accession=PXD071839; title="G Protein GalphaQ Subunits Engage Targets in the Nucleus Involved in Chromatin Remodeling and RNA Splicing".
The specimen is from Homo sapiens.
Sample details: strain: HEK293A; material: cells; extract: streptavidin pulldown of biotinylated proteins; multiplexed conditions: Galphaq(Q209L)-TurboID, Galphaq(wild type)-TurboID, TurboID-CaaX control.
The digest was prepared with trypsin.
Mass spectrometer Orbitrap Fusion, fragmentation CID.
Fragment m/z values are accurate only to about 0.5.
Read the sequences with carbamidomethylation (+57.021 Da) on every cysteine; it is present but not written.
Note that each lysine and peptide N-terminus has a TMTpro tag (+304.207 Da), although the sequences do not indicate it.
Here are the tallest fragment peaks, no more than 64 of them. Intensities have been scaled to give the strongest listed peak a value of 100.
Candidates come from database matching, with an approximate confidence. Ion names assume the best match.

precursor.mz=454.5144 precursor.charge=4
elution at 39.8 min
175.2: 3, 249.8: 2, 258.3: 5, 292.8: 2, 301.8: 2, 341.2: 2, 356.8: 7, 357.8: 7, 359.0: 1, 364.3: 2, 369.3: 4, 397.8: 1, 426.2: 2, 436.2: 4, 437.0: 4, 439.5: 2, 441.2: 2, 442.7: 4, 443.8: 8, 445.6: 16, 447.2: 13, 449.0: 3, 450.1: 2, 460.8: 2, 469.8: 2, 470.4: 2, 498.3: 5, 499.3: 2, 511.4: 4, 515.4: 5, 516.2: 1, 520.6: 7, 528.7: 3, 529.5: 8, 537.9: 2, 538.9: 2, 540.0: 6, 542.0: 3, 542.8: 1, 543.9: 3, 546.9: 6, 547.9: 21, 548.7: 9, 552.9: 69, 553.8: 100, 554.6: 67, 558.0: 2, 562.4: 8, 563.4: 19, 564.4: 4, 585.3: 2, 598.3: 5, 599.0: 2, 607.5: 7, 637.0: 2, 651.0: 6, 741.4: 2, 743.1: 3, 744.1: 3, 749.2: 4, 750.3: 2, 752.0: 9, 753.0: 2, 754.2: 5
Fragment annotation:
175.2,y(1)
515.4,y(4)
516.2,y(4) isotope
540.0,y(11)++
547.9,b(11)+++
607.5,b(7)++
651.0,b(8)++
743.1,b(10)++
Best hit: KGGSTSSSPSRR
Confidence: very high
PTMs: only the fixed ones; Chemical formula: C62[13C]14H133N21[15N]4O25; Backbone bonds with an ion: 5 of 11; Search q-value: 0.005; Taxon: Homo sapiens; Residues whose order the peaks leave open: G2-S7, P9-S10